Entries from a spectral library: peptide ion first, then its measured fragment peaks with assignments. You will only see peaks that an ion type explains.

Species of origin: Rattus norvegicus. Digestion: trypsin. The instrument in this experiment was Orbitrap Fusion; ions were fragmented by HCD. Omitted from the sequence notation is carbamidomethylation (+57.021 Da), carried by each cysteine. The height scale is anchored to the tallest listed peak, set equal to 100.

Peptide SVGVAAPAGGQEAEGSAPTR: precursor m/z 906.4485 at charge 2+
(159.113,4) [a2]
(187.108,6) [b2]
(226.119,3) [b3-H2O]
(228.135,6) [internal-GVA]
(244.129,9) [b3]
(283.138,3) [internal-PAGG]
(297.155,3) [internal-APAG]
(299.172,4) [internal-GVAA]
(315.204,6) [a4]
(325.188,5) [b4-H2O]
(343.198,7) [b4]
(373.220,5) [y3]
(396.224,17) [b5-H2O]
(414.235,6) [b5]
(457.274,6) [a6]
(467.259,11) [b6-H2O]
(485.273,5) [b6]
(588.312,7) [y6]
(664.315,41) [y14 2+]
(699.833,10) [y15 2+]
(788.388,3) [y8]
(917.420,3) [y9]
(1102.518,5) [y11]
(1159.536,12) [y12]
(1230.566,6) [y13]
(1327.621,100) [y14]
(1398.652,14) [y15]
(1469.691,17) [y16]
How sure: 99%

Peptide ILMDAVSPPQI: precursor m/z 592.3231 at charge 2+
(132.102,16) [y1]
(199.180,48) [a2]
(227.175,30) [b2]
(243.134,12) [y2-NH3]
(340.187,12) [y3-NH3]
(357.216,28) [y3]
(454.266,100) [y4]
(541.297,28) [y5]
(712.370,18) [b7-H2O]
(730.383,11) [b7]
How sure: 99%

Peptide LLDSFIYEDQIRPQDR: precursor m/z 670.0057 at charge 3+
(120.081,18) [immonium F]
(175.119,19) [y1]
(199.180,50) [a2]
(227.176,14) [b2]
(342.202,5) [b3]
(456.756,15) [y7 2+]
(463.218,5) [internal-LDSF]
(515.260,6) [y4]
(578.787,5) [y9 2+]
(651.308,13) [y10-H2O 2+]
(660.320,30) [y10 2+]
(716.862,31) [y11 2+]
(790.392,19) [y12 2+]
(833.910,41) [y13 2+]
(882.417,8) [y14-H2O 2+]
(882.900,23) [y14-NH3 2+]
(891.427,100) [y14 2+]
(947.964,16) [y15 2+]
(948.469,21) [y15 2+ M+1]
How sure: 90%

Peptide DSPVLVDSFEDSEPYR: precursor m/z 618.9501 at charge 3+
(120.081,100) [immonium F]
(136.076,7) [immonium Y]
(175.071,6) [a2]
(175.119,19) [y1]
(381.176,6) [b4-H2O]
(399.187,7) [b4]
(435.233,25) [y3]
(512.270,12) [b5]
(564.280,51) [y4]
(611.335,10) [b6]
(651.308,19) [y5]
(766.330,24) [y6]
(895.376,17) [y7]
How sure: 99%

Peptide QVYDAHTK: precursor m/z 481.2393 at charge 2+
(110.071,19) [immonium H]
(129.102,15) [y1-H2O]
(130.086,8) [y1-NH3]
(136.076,92) [immonium Y]
(147.113,16) [y1]
(200.139,55) [a2]
(209.104,6) [internal-AH]
(210.124,19) [b2-H2O]
(211.107,9) [b2-NH3]
(228.135,12) [b2]
(230.150,6) [y2-H2O]
(239.114,6) [internal-HT]
(248.160,31) [y2]
(279.098,13) [internal-YD]
(310.151,5) [internal-AHT]
(324.131,7) [internal-DAH]
(348.658,7) [b6-H2O 2+]
(358.671,7) [y6-H2O 2+]
(359.168,8) [y6-NH3 2+]
(367.210,7) [y3-H2O]
(367.676,31) [y6 2+]
(373.187,5) [b3-H2O]
(374.173,4) [b3-NH3]
(385.222,17) [y3]
(399.181,11) [b7-H2O 2+]
(425.178,4) [internal-DAHT]
(438.245,11) [y4-H2O]
(456.256,44) [y4]
(472.235,74) [prec-H2O 2+]
(487.194,9) [internal-YDAH]
(488.209,14) [b4-H2O]
(553.272,8) [y5-H2O]
(559.251,13) [b5-H2O]
(571.284,49) [y5]
(696.313,6) [b6-H2O]
(697.300,5) [b6-NH3]
(716.339,20) [y6-H2O]
(734.346,100) [y6]
(798.347,4) [b7-NH3]
(833.414,8) [y7]
How sure: 99%